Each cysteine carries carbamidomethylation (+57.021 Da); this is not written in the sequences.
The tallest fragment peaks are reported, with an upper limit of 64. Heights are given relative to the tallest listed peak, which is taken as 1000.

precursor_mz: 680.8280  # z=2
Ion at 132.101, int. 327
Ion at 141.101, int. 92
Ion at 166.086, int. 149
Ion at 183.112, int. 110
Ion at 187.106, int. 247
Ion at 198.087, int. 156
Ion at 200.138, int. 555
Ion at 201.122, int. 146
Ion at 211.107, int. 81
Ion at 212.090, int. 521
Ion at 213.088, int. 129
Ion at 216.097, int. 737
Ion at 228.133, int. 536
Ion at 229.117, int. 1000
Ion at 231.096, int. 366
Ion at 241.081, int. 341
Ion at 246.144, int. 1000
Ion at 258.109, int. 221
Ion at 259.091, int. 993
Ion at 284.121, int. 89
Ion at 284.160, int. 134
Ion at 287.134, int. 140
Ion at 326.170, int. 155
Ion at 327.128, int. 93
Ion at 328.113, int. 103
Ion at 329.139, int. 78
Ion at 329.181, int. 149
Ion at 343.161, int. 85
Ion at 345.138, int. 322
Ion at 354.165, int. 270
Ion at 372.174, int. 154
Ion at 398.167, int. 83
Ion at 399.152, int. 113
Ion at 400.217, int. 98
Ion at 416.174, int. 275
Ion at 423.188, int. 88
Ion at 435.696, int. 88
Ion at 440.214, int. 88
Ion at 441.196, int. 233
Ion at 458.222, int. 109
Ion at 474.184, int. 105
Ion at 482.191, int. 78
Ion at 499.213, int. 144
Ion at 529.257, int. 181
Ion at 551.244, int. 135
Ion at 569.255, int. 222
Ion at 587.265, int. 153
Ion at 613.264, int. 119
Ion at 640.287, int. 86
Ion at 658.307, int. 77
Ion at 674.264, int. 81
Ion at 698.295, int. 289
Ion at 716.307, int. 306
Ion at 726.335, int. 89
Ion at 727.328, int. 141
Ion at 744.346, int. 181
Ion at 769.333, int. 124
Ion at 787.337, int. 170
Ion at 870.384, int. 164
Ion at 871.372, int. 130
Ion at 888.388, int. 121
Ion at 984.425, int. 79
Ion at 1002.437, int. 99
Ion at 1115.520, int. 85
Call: EEISQEATNINI, probability 0.99
Theoretical neutral mass: 1359.6518 Da
Precursor error: -7.6 ppm
Explained intensity: 69%
Cleavages seen: 9 of 11
Order taken from the database: S4-Q5
Fragment ions:
Ion at 132.101, int. 327 (y1)
Ion at 141.101, int. 92 (none)
Ion at 166.086, int. 149 (none)
Ion at 183.112, int. 110 (internal IS-H2O)
Ion at 187.106, int. 247 (none)
Ion at 198.087, int. 156 (internal SQ-H2O)
Ion at 200.138, int. 555 (none)
Ion at 201.122, int. 146 (internal IS)
Ion at 211.107, int. 81 (none)
Ion at 212.090, int. 521 (none)
Ion at 213.088, int. 129 (none)
Ion at 216.097, int. 737 (internal SQ)
Ion at 228.133, int. 536 (y2-H2O)
Ion at 229.117, int. 1000 (y2-NH3)
Ion at 231.096, int. 366 (a2)
Ion at 241.081, int. 341 (b2-H2O)
Ion at 246.144, int. 1000 (y2)
Ion at 258.109, int. 221 (internal QE)
Ion at 259.091, int. 993 (b2)
Ion at 284.121, int. 89 (none)
Ion at 284.160, int. 134 (none)
Ion at 287.134, int. 140 (internal ATN)
Ion at 326.170, int. 155 (none)
Ion at 327.128, int. 93 (internal SQE-H2O)
Ion at 328.113, int. 103 (none)
Ion at 329.139, int. 78 (none)
Ion at 329.181, int. 149 (internal ISQ)
Ion at 343.161, int. 85 (none)
Ion at 345.138, int. 322 (internal SQE)
Ion at 354.165, int. 270 (b3-H2O)
Ion at 372.174, int. 154 (b3)
Ion at 398.167, int. 83 (none)
Ion at 399.152, int. 113 (none)
Ion at 400.217, int. 98 (internal ATNI)
Ion at 416.174, int. 275 (internal SQEA)
Ion at 423.188, int. 88 (none)
Ion at 435.696, int. 88 (none)
Ion at 440.214, int. 88 (none)
Ion at 441.196, int. 233 (b4-H2O)
Ion at 458.222, int. 109 (internal EISQ)
Ion at 474.184, int. 105 (none)
Ion at 482.191, int. 78 (none)
Ion at 499.213, int. 144 (none)
Ion at 529.257, int. 181 (none)
Ion at 551.244, int. 135 (none)
Ion at 569.255, int. 222 (b5-H2O)
Ion at 587.265, int. 153 (b5)
Ion at 613.264, int. 119 (none)
Ion at 640.287, int. 86 (none)
Ion at 658.307, int. 77 (none)
Ion at 674.264, int. 81 (none)
Ion at 698.295, int. 289 (b6-H2O)
Ion at 716.307, int. 306 (b6)
Ion at 726.335, int. 89 (none)
Ion at 727.328, int. 141 (none)
Ion at 744.346, int. 181 (none)
Ion at 769.333, int. 124 (b7-H2O)
Ion at 787.337, int. 170 (b7)
Ion at 870.384, int. 164 (b8-H2O)
Ion at 871.372, int. 130 (b8-NH3)
Ion at 888.388, int. 121 (b8)
Ion at 984.425, int. 79 (b9-H2O)
Ion at 1002.437, int. 99 (b9)
Ion at 1115.520, int. 85 (b10)

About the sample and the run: Peptides were generated by digestion with trypsin. Spectra were acquired by HCD fragmentation; the instrument was Orbitrap Exploris 480.